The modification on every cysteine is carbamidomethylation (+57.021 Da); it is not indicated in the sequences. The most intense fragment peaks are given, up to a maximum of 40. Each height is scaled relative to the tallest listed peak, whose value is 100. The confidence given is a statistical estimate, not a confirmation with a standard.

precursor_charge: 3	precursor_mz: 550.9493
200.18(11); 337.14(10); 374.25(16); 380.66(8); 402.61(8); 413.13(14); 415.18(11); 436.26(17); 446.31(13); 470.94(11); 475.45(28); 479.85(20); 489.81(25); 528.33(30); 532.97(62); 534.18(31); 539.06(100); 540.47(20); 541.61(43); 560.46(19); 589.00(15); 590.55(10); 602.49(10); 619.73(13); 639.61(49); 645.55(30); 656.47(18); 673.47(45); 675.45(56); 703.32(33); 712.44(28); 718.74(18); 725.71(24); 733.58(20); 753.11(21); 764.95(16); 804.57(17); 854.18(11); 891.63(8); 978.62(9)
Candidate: NINAFLSSEEATNLK [99%]
Formula: C71H115N19O26 | Calculated monoisotopic mass: 1649.8261 Da | Precursor mass error: +0.0 ppm | Matched intensity: 46% | Backbone bonds with an ion: 9 of 14 | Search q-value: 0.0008 | Observed mass: 1649.826 Da
Assigned peaks: a2 = 200.18, y3 = 374.25, b7²⁺ = 380.66, y8²⁺ = 446.31, y4 = 475.45, b9-H2O²⁺ = 479.85, y9²⁺ = 489.81, y5-H2O = 528.33, b5 = 560.46, b11²⁺ = 589.00, b12²⁺ = 639.61, b6-NH3 = 656.47, b6 = 673.47, y6 = 675.45, y13²⁺ = 712.44, b14²⁺ = 753.11, y7 = 804.57, y8 = 891.63, y9 = 978.62

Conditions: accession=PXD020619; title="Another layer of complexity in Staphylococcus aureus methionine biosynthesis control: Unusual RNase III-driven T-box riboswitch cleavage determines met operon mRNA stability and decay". The sample was prepared from Staphylococcus aureus subsp. aureus str. Newman. The sample: strain: Newman; material: cells; medium: chemically defined medium without methionine; treatment: methionine addition after methionine deprivation; dose: 10 mM methionine. Enzyme: trypsin. The fragment scans are low resolution (about ±0.5 m/z).